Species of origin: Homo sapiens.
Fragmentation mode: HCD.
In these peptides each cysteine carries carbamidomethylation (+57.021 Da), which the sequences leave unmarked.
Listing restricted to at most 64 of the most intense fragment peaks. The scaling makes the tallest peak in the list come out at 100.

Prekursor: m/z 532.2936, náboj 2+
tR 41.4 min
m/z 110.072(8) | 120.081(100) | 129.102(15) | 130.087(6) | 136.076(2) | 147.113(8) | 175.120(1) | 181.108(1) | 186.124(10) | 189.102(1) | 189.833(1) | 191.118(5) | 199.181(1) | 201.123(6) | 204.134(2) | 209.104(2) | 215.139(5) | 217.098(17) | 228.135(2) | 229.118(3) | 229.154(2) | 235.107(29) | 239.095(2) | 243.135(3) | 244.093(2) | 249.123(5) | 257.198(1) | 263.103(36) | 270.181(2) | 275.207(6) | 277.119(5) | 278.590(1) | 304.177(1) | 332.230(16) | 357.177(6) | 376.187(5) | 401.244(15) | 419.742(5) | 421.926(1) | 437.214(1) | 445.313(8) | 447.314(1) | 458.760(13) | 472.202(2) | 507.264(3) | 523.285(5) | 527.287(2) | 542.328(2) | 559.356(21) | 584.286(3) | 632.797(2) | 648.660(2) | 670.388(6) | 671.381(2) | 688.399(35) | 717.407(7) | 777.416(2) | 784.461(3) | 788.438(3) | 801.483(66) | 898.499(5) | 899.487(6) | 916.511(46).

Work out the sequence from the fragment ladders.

The 2+ precursor ion, m/z 532.2936, has neutral mass 1062.573 Da.

y ions in order from the C-terminus, measured from water plus a proton (19.018):
y1 147.113: +128.095 = K
y2 275.207: +128.094 = K
y3 332.230: +57.023 = G
y4 445.313: +113.083 = L/I
y5 559.356: +114.043 = N
y6 688.399: +129.043 = E
y7 801.483: +113.084 = L/I
y8 916.511: +115.028 = D
Subtract the last y ion from the whole peptide (MH+): 147.07 = F

b ions, from the N-terminus, starting at a proton (1.007):
b2 263.103: +262.096 = possibly D + F, or M + M
b3 376.187: +113.084 = L/I

With a calculated mass of 1062.571 Da, FDLENLGKK is the matched peptide. Note that the steps do not separate L from I.

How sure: 0.99
Annotation:
F immonium: 120.081
y(7): 801.483
y(8): 916.511
b(2): 263.103
y(6): 688.399
a(2): 235.107
y(5): 559.356
y(3): 332.230
y(7)++: 401.244
y(1)-H2O: 129.102
y(8)++: 458.760
int GK: 186.124
y(4): 445.313
y(1): 147.113
y(6)-H2O: 670.388
int DL-CO: 201.123
int LEN: 357.177
y(1)-NH3: 130.087
y(8)-NH3: 899.487
y(2): 275.207
int LE-CO: 215.139
y(8)-H2O: 898.499
b(3): 376.187
parent-H2O++: 523.285
int LE: 243.135
int DL: 229.118
y(7)-NH3: 784.461
int EN: 244.093
y(5)-NH3: 542.328
int NL: 228.135
int DLEN: 472.202
y(2)-H2O: 257.198